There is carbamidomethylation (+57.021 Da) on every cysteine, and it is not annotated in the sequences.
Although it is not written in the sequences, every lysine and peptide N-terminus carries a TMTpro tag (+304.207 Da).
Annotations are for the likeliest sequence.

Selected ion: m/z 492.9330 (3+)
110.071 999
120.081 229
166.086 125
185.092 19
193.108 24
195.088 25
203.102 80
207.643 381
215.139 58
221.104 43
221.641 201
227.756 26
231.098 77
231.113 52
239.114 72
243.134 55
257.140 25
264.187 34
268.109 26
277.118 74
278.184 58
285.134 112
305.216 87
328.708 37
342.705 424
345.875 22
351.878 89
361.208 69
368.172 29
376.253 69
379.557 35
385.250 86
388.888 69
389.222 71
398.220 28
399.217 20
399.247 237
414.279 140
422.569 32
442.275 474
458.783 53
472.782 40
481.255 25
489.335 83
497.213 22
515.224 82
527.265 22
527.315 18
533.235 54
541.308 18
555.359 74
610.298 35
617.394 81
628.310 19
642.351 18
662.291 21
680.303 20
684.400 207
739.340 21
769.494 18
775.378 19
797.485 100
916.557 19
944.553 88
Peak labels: 110.07 [immonium H]; 120.08 [immonium F]; 166.09 [y1]; 203.10 [internal-TE-CO]; 215.14 [internal-LE-CO]; 221.10 [internal-HT-H2O]; 221.64 [b1++]; 231.10 [internal-TE]; 239.11 [internal-HT]; 243.13 [internal-LE]; 257.14 [internal-FH-CO]; 277.12 [y2-H2O]; 278.18 [b2++]; 285.13 [internal-FH]; 305.22 [tag ion]; 342.71 [b3++]; 398.22 [internal-IFH]; 399.25 [b4++]; 414.28 [a1]; 442.28 [b1]; 472.78 [b5++]; 515.22 [y4-H2O]; 527.27 [internal-EIFH]; 533.24 [y4]; 541.31 [b6++]; 555.36 [b2]; 662.29 [y5-H2O]; 680.30 [y5]; 684.40 [b3]; 769.49 [a4]; 775.38 [y6-H2O]; 797.49 [b4]; 916.56 [a5]; 944.55 [b5]
Leading candidate: HLEIFHTEF (very high, 99%)
PTMs: only the fixed ones
Formula: C64[13C]7H102N14[15N]2O18
Calculated monoisotopic mass: 1475.7734 Da
Matched intensity: 73%
Bonds covered: 7 of 8
Protein: Cullin-1 (CUL1, Q13616)
Neutral mass: 1475.777 Da
Peptide ends: one end was not made by the enzyme

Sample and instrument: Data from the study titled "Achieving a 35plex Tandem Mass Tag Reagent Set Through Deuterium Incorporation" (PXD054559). Sample source (organism): Homo sapiens. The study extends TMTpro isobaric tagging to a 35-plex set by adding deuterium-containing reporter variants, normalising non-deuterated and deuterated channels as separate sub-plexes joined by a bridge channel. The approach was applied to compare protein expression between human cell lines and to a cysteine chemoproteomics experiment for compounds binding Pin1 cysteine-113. Experimental condition: material: cells. Digestion: trypsin. Spectra were acquired by HCD fragmentation.